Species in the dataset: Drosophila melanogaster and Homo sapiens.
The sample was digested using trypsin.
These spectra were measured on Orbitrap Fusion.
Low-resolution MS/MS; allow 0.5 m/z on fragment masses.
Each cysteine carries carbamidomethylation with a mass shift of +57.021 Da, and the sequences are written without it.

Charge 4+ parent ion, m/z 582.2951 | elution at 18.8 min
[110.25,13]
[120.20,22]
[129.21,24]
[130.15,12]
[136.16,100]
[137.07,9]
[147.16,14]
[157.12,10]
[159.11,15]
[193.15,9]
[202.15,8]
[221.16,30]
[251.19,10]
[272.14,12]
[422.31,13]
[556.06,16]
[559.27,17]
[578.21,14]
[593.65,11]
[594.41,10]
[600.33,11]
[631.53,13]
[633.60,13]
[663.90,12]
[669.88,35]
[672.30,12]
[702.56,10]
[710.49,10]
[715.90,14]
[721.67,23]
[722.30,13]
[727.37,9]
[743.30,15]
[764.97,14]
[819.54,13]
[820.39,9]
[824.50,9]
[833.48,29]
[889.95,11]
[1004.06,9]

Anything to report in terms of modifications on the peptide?
No, nothing to report.

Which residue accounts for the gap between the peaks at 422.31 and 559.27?
It works out to 136.96, which fits histidine (H) (residue mass 137.06).

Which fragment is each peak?
147.16 y1 +K, 422.31 y4 +SST, 559.27 y5 +H, 672.30 y6 +I, 743.30 y7 +A, 764.97 y14++, 833.48 y15++ +H, 556.06 y15+++, 889.95 y16++ +I, 1004.06 y18++ +DL, 669.88 y18+++, 221.16 b2 +YG, 129.21 y1-H2O, 193.15 a2, 110.25 Imm-H, 120.20 Imm-F, 136.16 Imm-Y

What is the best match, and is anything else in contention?
YGVDLIHFTHANNTAIHSSTK - almost certain, 99%

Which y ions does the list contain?
y1, y4, y5, y6, y7, y14, y15, y16 and y18.

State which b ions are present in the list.
b2.

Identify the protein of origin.
WD repeat-containing protein 82 (Wdr82, Q9VLN1, Drosophila melanogaster), residues 66 to 86.

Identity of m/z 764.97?
m/z 764.97 is identified as y14++, representing the last 14 residues (FTHANNTAIHSSTK), charge 2+.